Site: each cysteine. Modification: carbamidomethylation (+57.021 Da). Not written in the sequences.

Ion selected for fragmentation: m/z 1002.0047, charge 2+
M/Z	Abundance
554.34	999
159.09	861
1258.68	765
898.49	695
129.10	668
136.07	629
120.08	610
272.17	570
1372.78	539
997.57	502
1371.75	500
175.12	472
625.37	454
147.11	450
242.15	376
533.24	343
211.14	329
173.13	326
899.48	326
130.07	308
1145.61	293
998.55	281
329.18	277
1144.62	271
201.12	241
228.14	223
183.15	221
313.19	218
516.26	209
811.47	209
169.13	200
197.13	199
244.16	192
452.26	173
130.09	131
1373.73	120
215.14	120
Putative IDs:
* WSDGSVINFVSWAPGKPR 99%
Modified residues: none; Theoretical neutral mass: 2002.0061 Da; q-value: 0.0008; Protein match: C-type mannose receptor 2 (Mrc2, Q4TU93); Species: Rattus norvegicus; Precursor neutral mass: 2001.995 Da; Order taken from the database: W1-V6, P14-K16
Peak identities:
554.34	y5
159.09	immonium W
1258.68	y11
898.49	y8
120.08	immonium F
272.17	y2
997.57	y9
1371.75	y12
175.12	y1
625.37	y6
1144.62	y10
228.14	IN internal
811.47	y7

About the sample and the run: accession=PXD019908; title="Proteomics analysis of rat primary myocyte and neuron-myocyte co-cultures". This one is from Rattus norvegicus. The digest was prepared with trypsin. Tandem mass spectra were obtained on Q Exactive.